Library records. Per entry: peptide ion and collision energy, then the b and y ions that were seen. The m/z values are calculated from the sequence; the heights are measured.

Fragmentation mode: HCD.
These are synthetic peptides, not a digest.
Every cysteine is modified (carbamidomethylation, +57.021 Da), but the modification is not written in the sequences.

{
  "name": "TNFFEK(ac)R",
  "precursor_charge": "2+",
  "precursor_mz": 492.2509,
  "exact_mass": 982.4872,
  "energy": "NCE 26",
  "MZ": [175.119,216.098,311.171,345.224,363.166,384.706,441.727,474.267,621.336,768.404,882.447],
  "intensity": [8.0,68.0,2.0,18.0,13.0,10.0,3.0,59.0,73.0,100.0,6.0],
  "ann": ["y1","b2","y4(2+)","y2","b3","y5(2+)","y6(2+)","y3","y4","y5","y6"]
}

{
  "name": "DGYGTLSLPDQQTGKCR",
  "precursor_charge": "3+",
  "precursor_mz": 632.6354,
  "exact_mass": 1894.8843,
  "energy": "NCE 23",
  "MZ": [173.056,336.119,393.140,439.219,494.188,520.266,545.259,601.801,607.272,621.314,645.317,694.304,701.859,749.372,752.383,780.894,862.425,877.431,1089.511],
  "intensity": [2.0,10.0,6.0,3.0,5.0,1.0,44.0,23.0,3.0,3.0,72.0,2.0,50.0,1.0,32.0,100.0,5.0,2.0,11.0],
  "ann": ["b2","b3","b4","y7(2+)","b5","y4","y9(2+)","y10(2+)","b6","y5","y11(2+)","b7","y12(2+)","y6","y13(2+)","y14(2+)","y15(2+)","y7","y9"]
}

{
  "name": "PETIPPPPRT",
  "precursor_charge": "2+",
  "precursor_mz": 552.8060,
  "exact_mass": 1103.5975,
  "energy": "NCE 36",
  "MZ": [120.066,227.103,276.167,284.166,328.150,332.692,470.272,567.325,664.378,777.462,878.509,1007.552],
  "intensity": [7.0,25.0,3.0,5.0,34.0,3.0,12.0,19.0,100.0,9.0,14.0,5.0],
  "ann": ["y1","b2","y2","y5(2+)","b3","y6(2+)","y4","y5","y6","y7","y8","y9"]
}

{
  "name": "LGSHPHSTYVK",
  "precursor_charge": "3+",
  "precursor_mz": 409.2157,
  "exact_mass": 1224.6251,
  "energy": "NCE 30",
  "MZ": [147.113,171.113,246.181,315.161,358.677,367.695,395.204,416.222,484.751,490.733,510.292,528.267,540.267,556.778,597.324,629.315,734.383,817.395,831.436,980.458],
  "intensity": [37.0,10.0,15.0,3.0,1.0,8.0,5.0,24.0,17.0,2.0,6.0,6.0,1.0,71.0,20.0,2.0,15.0,3.0,100.0,2.0],
  "ann": ["y1","b2","y2","b6(2+)","b7(2+)","y6(2+)","b4","y7(2+)","y8(2+)","b9(2+)","y4","y9(2+)","b10(2+)","y10(2+)","y5","b6","y6","b8","y7","b9"]
}

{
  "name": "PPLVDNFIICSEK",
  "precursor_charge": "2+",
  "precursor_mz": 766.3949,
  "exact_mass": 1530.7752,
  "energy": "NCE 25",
  "MZ": [147.113,195.113,276.155,308.197,363.187,407.265,522.292,523.218,636.302,669.342,717.869,749.386,783.404,896.488,1009.572,1010.498,1125.525,1169.602,1224.593,1256.634,1337.677,1385.677,1434.730],
  "intensity": [15.0,4.0,7.0,13.0,16.0,17.0,21.0,25.0,20.0,2.0,100.0,10.0,8.0,23.0,23.0,23.0,21.0,5.0,14.0,4.0,8.0,9.0,9.0],
  "ann": ["y1","b2","y2","b3","y3","b4","b5","y4","y5","y11(2+)","y12(2+)","y6","b7","b8","b9","y8","y9","b10","y10","b11","y11","b12","y12"]
}

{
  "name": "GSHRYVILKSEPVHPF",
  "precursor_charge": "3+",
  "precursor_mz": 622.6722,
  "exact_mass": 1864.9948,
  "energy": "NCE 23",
  "MZ": [166.086,263.139,350.680,400.198,407.222,463.764,470.748,527.290,527.811,571.327,596.319,635.849,700.353,725.362,733.909,802.439,812.394,850.965,926.521,940.489],
  "intensity": [53.0,60.0,3.0,3.0,7.0,9.0,5.0,3.0,13.0,5.0,11.0,11.0,4.0,3.0,6.0,100.0,17.0,2.0,11.0,5.0],
  "ann": ["y1","y2","b6(2+)","y3","b7(2+)","b8(2+)","y8(2+)","y9(2+)","b9(2+)","b10(2+)","y5","b11(2+)","b6","y6","b13(2+)","b14(2+)","y7","b15(2+)","b8","y8"]
}

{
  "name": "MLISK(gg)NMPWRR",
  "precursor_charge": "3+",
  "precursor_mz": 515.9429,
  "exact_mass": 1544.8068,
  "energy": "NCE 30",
  "MZ": [175.119,245.132,430.221,551.290,594.806,614.352,651.348,707.890],
  "intensity": [4.0,10.0,1.0,3.0,39.0,1.0,100.0,41.0],
  "ann": ["y1","b2","y6(2+)","y7(2+)","y8(2+)","y4","y9(2+)","y10(2+)"]
}

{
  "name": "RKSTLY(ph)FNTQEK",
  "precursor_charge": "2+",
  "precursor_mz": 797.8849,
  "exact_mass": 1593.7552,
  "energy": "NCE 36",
  "MZ": [147.113,276.155,285.203,404.214,415.202,473.283,505.262,545.758,586.367,596.282,619.305,829.397,976.465,1090.508,1191.556,1319.614,1448.657],
  "intensity": [100.0,61.0,71.0,15.0,18.0,13.0,51.0,26.0,62.0,51.0,19.0,63.0,50.0,87.0,13.0,41.0,16.0],
  "ann": ["y1","y2","b2","y3","b6(2+)","b4","y4","b8(2+)","b5","b9(2+)","y5","b6","b7","b8","b9","b10","b11"]
}

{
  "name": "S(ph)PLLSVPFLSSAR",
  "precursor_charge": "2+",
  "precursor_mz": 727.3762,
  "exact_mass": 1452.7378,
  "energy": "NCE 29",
  "MZ": [175.119,265.058,333.188,378.142,389.216,420.220,491.227,533.304,578.259,680.373,777.425,876.494,963.526,1076.610,1189.694],
  "intensity": [3.0,3.0,2.0,61.0,3.0,3.0,12.0,1.0,1.0,2.0,99.0,24.0,100.0,70.0,4.0],
  "ann": ["y1","b2","y3","b3","y7(2+)","y4","b4","y5","b5","y6","y7","y8","y9","y10","y11"]
}

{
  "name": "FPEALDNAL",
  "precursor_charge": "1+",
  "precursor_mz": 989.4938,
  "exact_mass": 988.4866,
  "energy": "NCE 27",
  "MZ": [203.139,245.128,374.171,445.208,545.293,558.292,616.330,673.319,787.362,842.425,858.399],
  "intensity": [10.1,24.2,24.2,63.6,12.1,55.6,17.2,100.0,42.4,37.4,95.9],
  "ann": ["y2","b2","b3","b4","y5","b5","y6","b6","b7","y8","b8"]
}

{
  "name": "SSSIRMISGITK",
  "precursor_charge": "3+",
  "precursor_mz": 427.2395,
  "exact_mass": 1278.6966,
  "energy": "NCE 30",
  "MZ": [147.113,175.071,248.160,266.148,361.245,418.266,453.265,505.298,509.808,531.289,553.324,596.840,618.382,662.329,749.423,775.413],
  "intensity": [32.0,21.0,40.0,3.0,7.0,8.0,8.0,19.0,15.0,7.0,100.0,54.0,3.0,6.0,5.0,2.0],
  "ann": ["y1","b2","y2","b5(2+)","y3","y4","y8(2+)","y5","y9(2+)","b5","y10(2+)","y11(2+)","y6","b6","y7","b7"]
}

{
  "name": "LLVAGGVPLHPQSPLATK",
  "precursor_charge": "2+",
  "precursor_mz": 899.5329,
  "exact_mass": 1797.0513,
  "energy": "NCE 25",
  "MZ": [147.113,227.175,248.160,319.198,326.244,511.324,529.334,594.840,610.392,672.885,701.396,736.915,786.449,820.529,826.480,841.478,842.991,957.588,978.537,1188.674,1269.731,1401.785,1472.822,1550.905],
  "intensity": [4.0,14.0,5.0,5.0,11.0,22.0,6.0,17.0,26.0,7.0,14.0,19.0,18.0,4.0,4.0,28.0,4.0,22.0,8.0,100.0,6.0,12.0,9.0,5.0],
  "ann": ["y1","b2","y2","y3","b3","b6","y5","y11(2+)","b7","y13(2+)","y14(2+)","y15(2+)","y16(2+)","b9","b17(2+)","y8","y17(2+)","b10","y9","y11","b13","y14","y15","b16"]
}

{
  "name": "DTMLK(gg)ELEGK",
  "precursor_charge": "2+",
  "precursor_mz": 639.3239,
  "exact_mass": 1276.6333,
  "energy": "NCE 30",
  "MZ": [147.113,204.134,217.082,333.177,348.122,409.224,446.261,461.206,465.766,531.287,575.304,581.810,703.344,817.441,832.387,930.525,945.471,1061.566,1074.514],
  "intensity": [8.0,54.0,36.0,25.0,31.0,4.0,23.0,10.0,23.0,51.0,46.0,11.0,6.0,100.0,4.0,74.0,4.0,35.0,6.0],
  "ann": ["y1","y2","b2","y3","b3","y6(2+)","y4","b4","y7(2+)","y8(2+)","y5","y9(2+)","b5","y6","b6","y7","b7","y8","b8"]
}